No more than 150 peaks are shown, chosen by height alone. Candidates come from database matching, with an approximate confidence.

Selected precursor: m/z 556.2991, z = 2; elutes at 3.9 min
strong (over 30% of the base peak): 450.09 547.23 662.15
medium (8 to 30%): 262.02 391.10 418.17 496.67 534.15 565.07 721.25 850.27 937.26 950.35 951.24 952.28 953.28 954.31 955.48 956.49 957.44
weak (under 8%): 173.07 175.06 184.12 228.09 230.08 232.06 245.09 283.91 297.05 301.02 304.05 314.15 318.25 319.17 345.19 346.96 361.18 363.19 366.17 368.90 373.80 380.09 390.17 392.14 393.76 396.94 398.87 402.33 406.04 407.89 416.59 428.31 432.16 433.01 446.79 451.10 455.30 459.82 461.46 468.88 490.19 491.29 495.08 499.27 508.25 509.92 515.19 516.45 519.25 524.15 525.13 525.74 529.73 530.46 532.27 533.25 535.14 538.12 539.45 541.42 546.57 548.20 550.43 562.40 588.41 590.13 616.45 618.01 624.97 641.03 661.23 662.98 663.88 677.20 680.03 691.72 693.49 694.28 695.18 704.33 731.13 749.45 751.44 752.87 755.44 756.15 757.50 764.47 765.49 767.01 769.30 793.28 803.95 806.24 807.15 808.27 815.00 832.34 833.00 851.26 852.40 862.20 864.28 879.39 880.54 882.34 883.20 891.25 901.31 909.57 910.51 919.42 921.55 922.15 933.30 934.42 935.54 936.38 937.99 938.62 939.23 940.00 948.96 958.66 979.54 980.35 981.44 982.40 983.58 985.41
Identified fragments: 175.06 y1, 262.02 y2, 450.09 y4, 565.07 y5, 694.28 y6, 418.17 b1, 662.15 b3, 749.45 b4, 850.27 b5, 937.26 b6, 245.09 y2-NH3, 432.16 y4-H2O, 832.34 b5-H2O, 919.42 b6-H2O, 390.17 a1, 721.25 a4, 433.01 y4-H2O isotope, 451.10 y4 isotope, 662.98 b3 isotope, 695.18 y6 isotope, 851.26 b5 isotope
Proposed peptides:
#1 (+304.21)-LEDSTSR - confident
Elemental formula: C38[13C]7H78N13[15N]O18
Calculated mass: 1110.5824 Da
Precursor mass error: +1.1 ppm
Explained intensity: 47%
Cleavages seen: 6 of 6
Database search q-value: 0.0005
Neutral mass: 1110.584 Da
Order taken from the database: none

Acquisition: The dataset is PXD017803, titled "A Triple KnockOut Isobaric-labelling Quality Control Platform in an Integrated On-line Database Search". The biological material was derived from Saccharomyces cerevisiae. For digestion, trypsin was used. Fragmentation method: CID. Low-resolution MS/MS; allow 0.5 m/z on fragment masses.